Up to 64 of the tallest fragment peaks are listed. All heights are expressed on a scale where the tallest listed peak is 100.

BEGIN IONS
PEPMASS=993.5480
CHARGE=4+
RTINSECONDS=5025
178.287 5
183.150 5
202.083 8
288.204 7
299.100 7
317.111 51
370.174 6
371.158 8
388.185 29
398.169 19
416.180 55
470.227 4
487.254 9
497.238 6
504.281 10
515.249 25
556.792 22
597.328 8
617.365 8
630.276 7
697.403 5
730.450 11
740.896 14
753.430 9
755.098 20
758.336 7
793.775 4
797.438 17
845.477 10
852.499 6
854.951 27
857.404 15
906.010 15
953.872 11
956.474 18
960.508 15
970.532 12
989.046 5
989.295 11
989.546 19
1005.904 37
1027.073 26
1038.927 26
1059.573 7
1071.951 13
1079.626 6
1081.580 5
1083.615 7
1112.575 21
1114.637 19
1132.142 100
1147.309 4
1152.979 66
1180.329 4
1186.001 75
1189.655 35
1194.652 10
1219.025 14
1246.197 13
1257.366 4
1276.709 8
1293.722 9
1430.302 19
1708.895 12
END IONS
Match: SGGDVVDQVVRPTGLLDPIIEVRPVATQVDDLLSEIR
Probability: 0.99
Mods: none; Molecular formula: C173H292N48O58; Precursor error: +6.4 ppm; Intensity explained: 91%; Cleavages seen: 23 of 36; Protein: UvrABC system protein B (uvrB, P0A8F9); Location: 404-440; Measured neutral mass: 3970.163 Da; Order not fixed by the main ion series: S1-G3, P12-L15, V22-Q28, S34-E35, I36-R37
Peak labels:
202.083,b3
288.204,y2
299.100,b4-H2O
317.111,b4
388.185,a5
398.169,b5-H2O
416.180,b5
487.254,y4-NH3
497.238,b6-H2O
504.281,y4
515.249,b6
556.792,b11 2+
597.328,int. PTGLLD
617.365,y5
630.276,b7
730.450,y6
740.896,b15 2+
755.098,y20 3+
758.336,b8
797.438,b16 2+
845.477,y7
854.951,b17 2+
857.404,b9
906.010,y16 2+
953.872,y26 3+
956.474,b10
960.508,y8
970.532,y17 2+
989.046,precursor-H2O 4+
989.295,precursor-NH3 4+
989.546,precursor-NH3 4+ isotope
1005.904,y27 3+
1027.073,y18 2+
1038.927,y28 3+
1059.573,y9
1071.951,y29 3+
1083.615,y19 2+
1112.575,b11
1114.637,y30 3+
1132.142,y20 2+
1152.979,y31 3+
1186.001,y32 3+
1189.655,y21 2+
1219.025,y33 3+
1246.197,y22 2+
1257.366,y34 3+
1430.302,y26 2+
1708.895,b17

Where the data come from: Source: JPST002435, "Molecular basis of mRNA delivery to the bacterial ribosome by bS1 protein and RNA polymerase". Sampled organism(s): Escherichia coli. Experimental condition: fraction: peptide SEC fraction 5. enzyme=trypsin. Instrument used: Orbitrap Fusion Lumos. Fragmentation used: HCD.